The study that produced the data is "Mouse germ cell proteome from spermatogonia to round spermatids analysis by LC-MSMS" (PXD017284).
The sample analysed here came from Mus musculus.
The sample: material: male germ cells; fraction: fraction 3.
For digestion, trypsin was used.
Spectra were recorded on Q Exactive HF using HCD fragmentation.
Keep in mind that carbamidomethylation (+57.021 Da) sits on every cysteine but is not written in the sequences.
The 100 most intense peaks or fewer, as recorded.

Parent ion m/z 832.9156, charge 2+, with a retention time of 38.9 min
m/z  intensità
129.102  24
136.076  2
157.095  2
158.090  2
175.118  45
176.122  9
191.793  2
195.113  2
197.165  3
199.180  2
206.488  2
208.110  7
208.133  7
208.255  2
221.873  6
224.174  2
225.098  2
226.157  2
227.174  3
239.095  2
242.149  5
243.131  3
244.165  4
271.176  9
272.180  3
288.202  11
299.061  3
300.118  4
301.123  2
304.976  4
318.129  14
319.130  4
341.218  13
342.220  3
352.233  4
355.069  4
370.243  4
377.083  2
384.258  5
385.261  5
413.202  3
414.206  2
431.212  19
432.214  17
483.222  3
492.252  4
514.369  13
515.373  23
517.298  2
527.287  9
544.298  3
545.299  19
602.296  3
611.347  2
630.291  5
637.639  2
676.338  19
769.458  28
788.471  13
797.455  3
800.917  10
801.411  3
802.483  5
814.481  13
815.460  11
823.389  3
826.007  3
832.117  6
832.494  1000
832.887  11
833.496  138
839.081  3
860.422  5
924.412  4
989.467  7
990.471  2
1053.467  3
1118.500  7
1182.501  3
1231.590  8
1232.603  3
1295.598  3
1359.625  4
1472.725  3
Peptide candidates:
  KLQLEETM[Oxidation]PSPYGR [very strong, 99%]
PTMs: oxidation on M8
Formula: C72H117N19O24S
Calculated monoisotopic mass: 1663.8240 Da
Intensity explained: 9%
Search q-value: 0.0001
Source protein: DNA topoisomerase 2-beta (Top2b, Q64511)
Observed mass: 1663.817 Da
Order not fixed by the main ion series: K1-Q3, T7-M8, P9-S10, P11-G13
Peaks accounted for:
ion	m/z
y1	175.118
y6	676.338
prec-CH4SO^2	800.917
y1 iso1	176.122
y11-CH4SO	1231.590
y10-CH4SO	1118.500
y9-CH4SO	989.467
y8-CH4SO	860.422
y4	492.252
b3	370.243
y8	924.412
b3-H2O	352.233
y11-CH4SO iso1	1232.603
y10	1182.501
y9	1053.467
b13-H2O	1472.725
y11	1295.598
y9-CH4SO iso1	990.471
b2-H2O	224.174
imm(Y)	136.076
y1-NH3	158.090